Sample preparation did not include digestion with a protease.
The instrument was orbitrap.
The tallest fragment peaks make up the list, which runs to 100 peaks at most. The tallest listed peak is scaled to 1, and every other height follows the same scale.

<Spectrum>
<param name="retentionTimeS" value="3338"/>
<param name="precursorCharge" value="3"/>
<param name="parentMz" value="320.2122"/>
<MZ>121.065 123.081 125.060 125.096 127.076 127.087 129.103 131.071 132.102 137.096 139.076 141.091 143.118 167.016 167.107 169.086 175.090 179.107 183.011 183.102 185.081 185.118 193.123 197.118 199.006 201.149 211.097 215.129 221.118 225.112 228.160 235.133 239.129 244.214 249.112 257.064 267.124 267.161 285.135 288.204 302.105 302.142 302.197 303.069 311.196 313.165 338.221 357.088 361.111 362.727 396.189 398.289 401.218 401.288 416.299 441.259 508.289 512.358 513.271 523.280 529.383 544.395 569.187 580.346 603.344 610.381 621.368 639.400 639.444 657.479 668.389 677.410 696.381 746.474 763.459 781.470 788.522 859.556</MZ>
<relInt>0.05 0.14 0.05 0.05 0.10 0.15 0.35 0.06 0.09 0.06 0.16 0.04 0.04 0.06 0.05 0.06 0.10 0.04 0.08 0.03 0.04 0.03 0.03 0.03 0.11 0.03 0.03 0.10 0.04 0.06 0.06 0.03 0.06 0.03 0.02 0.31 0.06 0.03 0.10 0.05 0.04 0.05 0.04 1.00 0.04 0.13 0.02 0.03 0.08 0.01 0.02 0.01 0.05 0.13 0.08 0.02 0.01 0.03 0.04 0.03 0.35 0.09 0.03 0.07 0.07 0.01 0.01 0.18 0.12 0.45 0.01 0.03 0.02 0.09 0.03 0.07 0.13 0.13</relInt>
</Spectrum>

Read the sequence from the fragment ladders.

With a charge of 3+, the precursor at m/z 320.2122 amounts to 957.615 Da as a neutral molecule.

Stepping through the y ions from the C-terminus, beginning from water plus a proton (19.018):
y1 132.102: +113.084 = L/I
y2 288.204: +156.102 = R
y3 401.288: +113.084 = L/I
y4 529.383: +128.095 = K
y5 657.479: +128.096 = K
y6 788.522: +131.043 = M
y7 859.556: +71.034 = A
From the final y ion to the full peptide (MH+): 99.07 = V

The peptide comes out as VAMKKIRL, calculated mass 957.616 Da. The steps do not tell L from I, so the letters chosen there are not shown by the ladders.

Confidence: 99%
Fragment ions: 132.102 y(1), 288.204 y(2), 401.288 y(3), 201.149 y(3)^2+, 529.383 y(4), 657.479 y(5), 788.522 y(6), 859.556 y(7), 512.358 y(4)-NH3, 143.118 a(2), 398.289 internal KIR